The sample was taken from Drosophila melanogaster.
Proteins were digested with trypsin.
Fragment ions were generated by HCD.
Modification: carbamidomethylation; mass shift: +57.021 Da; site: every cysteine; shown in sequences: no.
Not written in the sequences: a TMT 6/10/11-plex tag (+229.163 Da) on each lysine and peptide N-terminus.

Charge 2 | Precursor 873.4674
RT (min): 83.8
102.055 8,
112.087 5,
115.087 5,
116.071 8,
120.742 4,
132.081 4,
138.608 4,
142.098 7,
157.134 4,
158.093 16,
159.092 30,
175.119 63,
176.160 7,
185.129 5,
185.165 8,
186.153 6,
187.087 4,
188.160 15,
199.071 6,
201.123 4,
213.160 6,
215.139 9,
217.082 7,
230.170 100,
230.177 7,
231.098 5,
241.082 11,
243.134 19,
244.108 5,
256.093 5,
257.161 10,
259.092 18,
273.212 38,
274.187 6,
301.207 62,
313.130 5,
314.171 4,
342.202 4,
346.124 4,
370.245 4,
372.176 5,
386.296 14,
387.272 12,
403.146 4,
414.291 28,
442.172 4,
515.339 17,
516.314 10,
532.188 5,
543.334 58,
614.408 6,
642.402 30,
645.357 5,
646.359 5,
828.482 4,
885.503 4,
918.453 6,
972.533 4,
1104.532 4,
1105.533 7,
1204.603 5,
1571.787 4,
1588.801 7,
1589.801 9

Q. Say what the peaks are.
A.
imm(E) 102.06
imm(R-NH3) 112.09
y1-NH3 158.09
imm(W) 159.09
y1 175.12
int. LV-CO 185.17
int. SE-H2O 199.07
int. LV 213.16
int. LE-CO 215.14
int. SE 217.08
intact tag 230.17
int. EE-CO 231.10
int. EE-H2O 241.08
int. LE 243.13
int. WG 244.11
y2-NH3 257.16
int. EE 259.09
a1 273.21
y2 274.19
b1 301.21
int. LEV 342.20
int. SEE 346.12
y3-NH3 370.25
int. EEL 372.18
a2 386.30
y3 387.27
int. GSEE 403.15
b2 414.29
a3 515.34
y4 516.31
b3 543.33
a4 614.41
b4 642.40
y5 645.36
b5 828.48
b6 885.50
y8 918.45
b7 972.53
y9 1104.53

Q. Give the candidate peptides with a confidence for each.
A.
  ALEVWGSEEELVR [99%]